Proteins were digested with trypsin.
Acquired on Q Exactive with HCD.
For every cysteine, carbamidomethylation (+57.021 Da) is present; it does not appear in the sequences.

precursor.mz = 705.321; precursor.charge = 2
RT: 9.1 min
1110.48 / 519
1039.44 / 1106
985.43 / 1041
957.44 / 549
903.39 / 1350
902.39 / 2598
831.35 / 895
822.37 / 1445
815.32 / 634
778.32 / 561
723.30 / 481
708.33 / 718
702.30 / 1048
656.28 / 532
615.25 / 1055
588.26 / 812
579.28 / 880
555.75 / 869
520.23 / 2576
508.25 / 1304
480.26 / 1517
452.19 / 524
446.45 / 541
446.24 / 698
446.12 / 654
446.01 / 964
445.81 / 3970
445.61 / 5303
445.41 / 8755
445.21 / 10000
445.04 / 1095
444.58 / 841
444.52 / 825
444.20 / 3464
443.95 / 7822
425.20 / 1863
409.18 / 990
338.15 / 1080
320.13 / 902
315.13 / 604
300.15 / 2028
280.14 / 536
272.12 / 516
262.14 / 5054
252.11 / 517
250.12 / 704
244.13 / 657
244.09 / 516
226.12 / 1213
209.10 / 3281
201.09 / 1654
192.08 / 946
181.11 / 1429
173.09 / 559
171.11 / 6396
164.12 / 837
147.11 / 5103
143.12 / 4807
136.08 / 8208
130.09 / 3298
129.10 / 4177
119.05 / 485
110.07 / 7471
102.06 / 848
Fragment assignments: 147.11: y1 +K, 262.14: y2 +D, 425.20: y3 +Y, 588.26: y4 +Y, 702.30: y5 +N, 831.35: y6 +E, 902.39: y7 +A, 1039.44: y8 +H, 520.23: y8²⁺, 1110.48: y9 +A, 555.75: y9²⁺, 171.11: b2 +VA, 300.15: b3 +E, 508.25: b5 +AH, 579.28: b6 +A, 708.33: b7 +E, 822.37: b8 +N, 985.43: b9 +Y, 129.10: y1-H2O, 130.09: y1-NH3, 244.13: y2-H2O, 143.12: a2, 480.26: a5, 957.44: a9, 173.09: int AE-CO, 181.11: int AH-CO, 201.09: int AE, 209.10: int AH, 244.09: int EN, 272.12: int AEA, 280.14: int AHA, 315.13: int AEN, 320.13: int EAH-H2O, 338.15: int EAH, 409.18: int AEAH, 452.19: int HAEN, 102.06: immonium E, 110.07: immonium H, 136.08: immonium Y
Proposed peptide: VAEAHAENYYDK
Estimated confidence: 0.99
PTMs: none
Formula: C62H88N16O22
Calculated mass: 1408.6259 Da
Share of listed intensity explained: 60%
Measured neutral mass: 1408.627 Da